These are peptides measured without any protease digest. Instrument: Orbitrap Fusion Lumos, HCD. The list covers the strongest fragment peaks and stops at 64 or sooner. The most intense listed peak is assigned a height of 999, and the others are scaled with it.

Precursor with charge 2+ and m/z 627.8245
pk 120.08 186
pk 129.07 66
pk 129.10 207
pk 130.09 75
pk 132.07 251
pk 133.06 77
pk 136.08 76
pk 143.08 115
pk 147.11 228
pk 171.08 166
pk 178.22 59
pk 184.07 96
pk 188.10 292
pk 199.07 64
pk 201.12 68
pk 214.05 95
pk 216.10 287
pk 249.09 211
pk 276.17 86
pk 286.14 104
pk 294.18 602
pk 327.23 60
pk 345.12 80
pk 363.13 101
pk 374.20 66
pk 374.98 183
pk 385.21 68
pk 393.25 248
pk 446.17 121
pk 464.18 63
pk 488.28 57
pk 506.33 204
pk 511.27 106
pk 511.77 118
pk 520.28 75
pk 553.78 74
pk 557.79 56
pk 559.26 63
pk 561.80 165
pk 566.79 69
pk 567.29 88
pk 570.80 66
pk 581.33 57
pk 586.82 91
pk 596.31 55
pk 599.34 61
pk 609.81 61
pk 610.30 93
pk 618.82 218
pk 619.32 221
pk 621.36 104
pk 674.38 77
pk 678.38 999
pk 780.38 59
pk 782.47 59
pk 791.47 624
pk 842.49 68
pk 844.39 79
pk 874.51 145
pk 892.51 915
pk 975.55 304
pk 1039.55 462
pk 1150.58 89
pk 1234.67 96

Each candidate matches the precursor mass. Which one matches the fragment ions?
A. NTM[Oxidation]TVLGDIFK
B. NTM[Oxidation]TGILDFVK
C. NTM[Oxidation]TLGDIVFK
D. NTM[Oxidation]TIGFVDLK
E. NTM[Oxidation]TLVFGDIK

C, namely NTM[Oxidation]TLGDIVFK.

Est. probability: 99%
Fragment assignments:
mz,ion
678.38,y6
892.51,y8
791.47,y7
294.18,y2
1039.55,y9
975.55,y9-CH4SO
188.10,a2
216.10,b2
393.25,y3
147.11,y1
619.32,parent-NH3^2
618.82,parent-H2O^2
249.09,internal TM[Oxidation]
129.10,y1-H2O
506.33,y4
120.08,imm F
561.80,y10-H2O^2
874.51,y8-H2O
446.17,b4-H2O
511.77,y9-NH3^2
511.27,y9-H2O^2
621.36,y5
286.14,internal LGD
363.13,b3
276.17,y2-H2O
345.12,b3-H2O
844.39,b8-H2O
130.09,y1-NH3
520.28,y9^2
385.21,internal GDIV
570.80,y10^2
199.07,b2-NH3
464.18,b4
559.26,b5-H2O
488.28,y9-CH4SO^2